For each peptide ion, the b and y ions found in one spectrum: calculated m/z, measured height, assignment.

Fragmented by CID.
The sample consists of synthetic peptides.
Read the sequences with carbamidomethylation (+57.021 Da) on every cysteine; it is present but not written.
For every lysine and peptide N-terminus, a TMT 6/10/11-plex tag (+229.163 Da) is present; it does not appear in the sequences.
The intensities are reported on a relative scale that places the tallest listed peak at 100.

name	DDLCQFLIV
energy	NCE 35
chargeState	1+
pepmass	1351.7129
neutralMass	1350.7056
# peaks
m/z:460.224 height:4.0 id:b2+
m/z:573.308 height:3.0 id:b3+
m/z:733.339 height:4.0 id:b4+
m/z:861.397 height:13.0 id:b5+
m/z:1008.466 height:32.0 id:b6+
m/z:1121.550 height:72.0 id:b7+
m/z:1234.634 height:100.0 id:b8+
$$$$

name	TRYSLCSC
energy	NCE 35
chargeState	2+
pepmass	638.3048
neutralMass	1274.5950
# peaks
m/z:179.048 height:2.0 id:y1+
m/z:266.081 height:35.0 id:y2+
m/z:331.218 height:8.0 id:b1+
m/z:369.211 height:14.0 id:b4++
m/z:426.111 height:49.0 id:y3+
m/z:473.199 height:5.0 id:y7++
m/z:487.319 height:13.0 id:b2+
m/z:505.768 height:77.0 id:b6++
m/z:539.195 height:12.0 id:y4+
m/z:549.284 height:100.0 id:b7++
m/z:626.227 height:25.0 id:y5+
m/z:650.382 height:7.0 id:b3+
m/z:737.414 height:16.0 id:b4+
m/z:789.291 height:11.0 id:y6+
m/z:850.498 height:24.0 id:b5+
m/z:945.392 height:15.0 id:y7+
m/z:1010.529 height:13.0 id:b6+
m/z:1097.561 height:16.0 id:b7+
$$$$

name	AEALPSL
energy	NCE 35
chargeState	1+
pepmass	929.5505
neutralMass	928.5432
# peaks
m/z:301.207 height:3.0 id:b1+
m/z:430.250 height:20.0 id:b2+
m/z:500.308 height:2.0 id:y5+
m/z:501.287 height:48.0 id:b3+
m/z:614.371 height:100.0 id:b4+
m/z:711.424 height:5.0 id:b5+
m/z:798.456 height:6.0 id:b6+
$$$$

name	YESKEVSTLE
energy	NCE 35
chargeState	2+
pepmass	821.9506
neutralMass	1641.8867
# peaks
m/z:393.234 height:6.0 id:b1+
m/z:522.276 height:17.0 id:b2+
m/z:548.293 height:47.0 id:y5+
m/z:597.842 height:42.0 id:b6++
m/z:609.308 height:4.0 id:b3+
m/z:641.358 height:39.0 id:b7++
m/z:677.335 height:20.0 id:y6+
m/z:691.882 height:100.0 id:b8++
m/z:748.424 height:81.0 id:b9++
m/z:966.566 height:3.0 id:b4+
m/z:1034.593 height:4.0 id:y7+
m/z:1095.609 height:7.0 id:b5+
m/z:1121.625 height:16.0 id:y8+
m/z:1194.677 height:7.0 id:b6+
m/z:1250.668 height:9.0 id:y9+
m/z:1281.709 height:3.0 id:b7+
m/z:1382.757 height:1.0 id:b8+
$$$$

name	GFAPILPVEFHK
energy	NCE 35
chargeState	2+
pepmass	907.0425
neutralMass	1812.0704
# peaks
m/z:287.192 height:6.0 id:b1+
m/z:376.276 height:19.0 id:y1+
m/z:434.260 height:35.0 id:b2+
m/z:493.287 height:4.0 id:y6++
m/z:505.297 height:60.0 id:b3+
m/z:513.335 height:18.0 id:y2+
m/z:549.829 height:1.0 id:y7++
m/z:602.350 height:7.0 id:b4+
m/z:654.898 height:3.0 id:y9++
m/z:660.403 height:33.0 id:y3+
m/z:690.416 height:1.0 id:y10++
m/z:715.434 height:39.0 id:b5+
m/z:719.408 height:1.0 id:b11++
m/z:789.446 height:11.0 id:y4+
m/z:828.518 height:86.0 id:b6+
m/z:888.514 height:5.0 id:y5+
m/z:925.571 height:1.0 id:b7+
m/z:985.567 height:100.0 id:y6+
m/z:1024.639 height:7.0 id:b8+
m/z:1098.651 height:23.0 id:y7+
m/z:1153.682 height:19.0 id:b9+
m/z:1211.735 height:4.0 id:y8+
m/z:1300.750 height:9.0 id:b10+
m/z:1308.788 height:77.0 id:y9+
m/z:1379.825 height:14.0 id:y10+
m/z:1437.809 height:12.0 id:b11+
m/z:1526.893 height:3.0 id:y11+
$$$$

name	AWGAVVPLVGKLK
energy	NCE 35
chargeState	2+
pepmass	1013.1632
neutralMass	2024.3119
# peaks
m/z:301.207 height:3.0 id:b1+
m/z:376.276 height:3.0 id:y1+
m/z:487.287 height:7.0 id:b2+
m/z:489.360 height:3.0 id:y2+
m/z:544.308 height:11.0 id:b3+
m/z:606.926 height:6.0 id:y7++
m/z:615.345 height:30.0 id:b4+
m/z:656.460 height:3.0 id:y8++
m/z:714.414 height:53.0 id:b5+
m/z:768.987 height:3.0 id:b11++
m/z:770.024 height:3.0 id:y11++
m/z:813.482 height:59.0 id:b6+
m/z:825.529 height:6.0 id:b12++
m/z:846.618 height:3.0 id:y3+
m/z:863.063 height:4.0 id:y12++
m/z:903.639 height:23.0 id:y4+
m/z:1002.708 height:4.0 id:y5+
m/z:1023.619 height:3.0 id:b8+
m/z:1115.792 height:3.0 id:y6+
m/z:1122.687 height:6.0 id:b9+
m/z:1212.844 height:100.0 id:y7+
m/z:1311.913 height:25.0 id:y8+
m/z:1410.981 height:8.0 id:y9+
m/z:1482.018 height:3.0 id:y10+
m/z:1536.967 height:2.0 id:b11+
m/z:1539.040 height:8.0 id:y11+
m/z:1650.051 height:2.0 id:b12+
m/z:1725.119 height:4.0 id:y12+
$$$$

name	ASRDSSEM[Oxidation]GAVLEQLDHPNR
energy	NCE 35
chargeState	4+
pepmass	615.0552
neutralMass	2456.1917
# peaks
m/z:262.140 height:21.1 id:y4++
m/z:376.196 height:21.1 id:y6++
m/z:386.215 height:47.4 id:y3+
m/z:431.230 height:21.1 id:y11+++
m/z:440.225 height:5.3 id:y7++
m/z:481.741 height:10.5 id:b7++
m/z:504.746 height:5.3 id:y8++
m/z:523.274 height:52.6 id:y4+
m/z:542.263 height:5.3 id:y14+++
m/z:544.340 height:5.3 id:b3+
m/z:555.258 height:5.3 id:b8++
m/z:561.289 height:10.5 id:y9++
m/z:571.274 height:10.5 id:y15+++
m/z:583.769 height:36.8 id:b9++
m/z:619.288 height:21.1 id:b10++
m/z:638.300 height:42.1 id:y5+
m/z:646.341 height:26.3 id:y11++
m/z:659.367 height:5.3 id:b4+
m/z:668.822 height:100.0 id:b11++
m/z:674.852 height:21.1 id:y12++
m/z:691.335 height:31.6 id:b17+++
m/z:725.364 height:52.6 id:b12++
m/z:746.399 height:10.5 id:b5+
m/z:751.385 height:15.8 id:y6+
m/z:761.701 height:15.8 id:b19+++
m/z:789.885 height:26.3 id:b13++
m/z:853.914 height:31.6 id:b14++
m/z:879.443 height:10.5 id:y7+
m/z:967.970 height:36.8 id:b16++
m/z:1008.486 height:5.3 id:y8+
$$$$

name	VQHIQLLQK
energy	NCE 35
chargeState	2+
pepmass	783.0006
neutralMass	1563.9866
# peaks
m/z:329.239 height:35.0 id:b1+
m/z:354.224 height:2.0 id:b4++
m/z:365.755 height:1.0 id:y4++
m/z:376.276 height:47.0 id:y1+
m/z:418.253 height:5.0 id:b5++
m/z:429.784 height:7.0 id:y5++
m/z:457.297 height:52.0 id:b2+
m/z:474.795 height:6.0 id:b6++
m/z:486.326 height:8.0 id:y6++
m/z:504.334 height:55.0 id:y2+
m/z:531.337 height:1.0 id:b7++
m/z:554.856 height:7.0 id:y7++
m/z:594.356 height:62.0 id:b3+
m/z:595.366 height:16.0 id:b8++
m/z:617.418 height:62.0 id:y3+
m/z:618.885 height:20.0 id:y8++
m/z:707.440 height:79.0 id:b4+
m/z:730.502 height:45.0 id:y4+
m/z:835.499 height:44.0 id:b5+
m/z:858.561 height:100.0 id:y5+
m/z:948.583 height:43.0 id:b6+
m/z:971.645 height:59.0 id:y6+
m/z:1061.667 height:48.0 id:b7+
m/z:1108.704 height:67.0 id:y7+
m/z:1189.725 height:37.0 id:b8+
m/z:1236.763 height:45.0 id:y8+
$$$$

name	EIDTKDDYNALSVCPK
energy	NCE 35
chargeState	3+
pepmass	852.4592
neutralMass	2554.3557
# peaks
m/z:317.183 height:1.0 id:y3++
m/z:359.213 height:7.0 id:b1+
m/z:376.276 height:13.0 id:y1+
m/z:472.297 height:6.0 id:b2+
m/z:473.328 height:43.0 id:y2+
m/z:523.318 height:4.0 id:b5++
m/z:580.832 height:38.0 id:b6++
m/z:587.324 height:36.0 id:b3+
m/z:633.359 height:31.0 id:y3+
m/z:638.345 height:100.0 id:b7++
m/z:688.371 height:1.0 id:b4+
m/z:698.361 height:1.0 id:y10++
m/z:719.877 height:11.0 id:b8++
m/z:732.428 height:16.0 id:y4+
m/z:755.874 height:1.0 id:y11++
m/z:776.898 height:35.0 id:b9++
m/z:812.417 height:58.0 id:b10++
m/z:819.460 height:52.0 id:y5+
m/z:868.959 height:24.0 id:b11++
m/z:912.475 height:32.0 id:b12++
m/z:932.544 height:15.0 id:y6+
m/z:934.503 height:3.0 id:y12++
m/z:962.009 height:13.0 id:b13++
m/z:985.027 height:48.0 id:y13++
m/z:1003.581 height:9.0 id:y7+
m/z:1042.025 height:28.0 id:b14++
m/z:1045.629 height:1.0 id:b5+
m/z:1090.551 height:2.0 id:b15++
m/z:1099.082 height:9.0 id:y15++
m/z:1117.624 height:7.0 id:y8+
m/z:1160.656 height:2.0 id:b6+
m/z:1275.683 height:2.0 id:b7+
m/z:1280.687 height:20.0 id:y9+
m/z:1395.714 height:7.0 id:y10+
m/z:1510.741 height:1.0 id:y11+
m/z:1623.827 height:1.0 id:b10+
$$$$

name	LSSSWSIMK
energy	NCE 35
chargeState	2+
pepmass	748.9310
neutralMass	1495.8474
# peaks
m/z:343.254 height:41.0 id:b1+
m/z:376.276 height:71.0 id:y1+
m/z:430.286 height:26.0 id:b2+
m/z:447.259 height:4.0 id:y5++
m/z:490.775 height:5.0 id:y6++
m/z:507.316 height:81.0 id:y2+
m/z:517.318 height:31.0 id:b3+
m/z:534.292 height:2.0 id:y7++
m/z:577.807 height:7.0 id:y8++
m/z:604.350 height:46.0 id:b4+
m/z:620.400 height:67.0 id:y3+
m/z:707.432 height:72.0 id:y4+
m/z:790.430 height:32.0 id:b5+
m/z:877.462 height:53.0 id:b6+
m/z:893.512 height:50.0 id:y5+
m/z:980.544 height:36.0 id:y6+
m/z:990.546 height:47.0 id:b7+
m/z:1067.576 height:44.0 id:y7+
m/z:1121.586 height:41.0 id:b8+
m/z:1154.608 height:100.0 id:y8+
$$$$

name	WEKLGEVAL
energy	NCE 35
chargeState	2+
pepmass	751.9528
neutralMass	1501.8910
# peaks
m/z:416.250 height:3.0 id:b1+
m/z:508.321 height:9.0 id:b4++
m/z:536.831 height:9.0 id:b5++
m/z:545.292 height:9.0 id:b2+
m/z:601.356 height:100.0 id:y6+
m/z:650.887 height:75.0 id:b7++
m/z:686.405 height:100.0 id:b8++
m/z:902.550 height:2.0 id:b3+
m/z:958.613 height:8.0 id:y7+
m/z:1015.634 height:2.0 id:b4+
m/z:1072.656 height:2.0 id:b5+
m/z:1087.656 height:6.0 id:y8+
m/z:1201.698 height:3.0 id:b6+
$$$$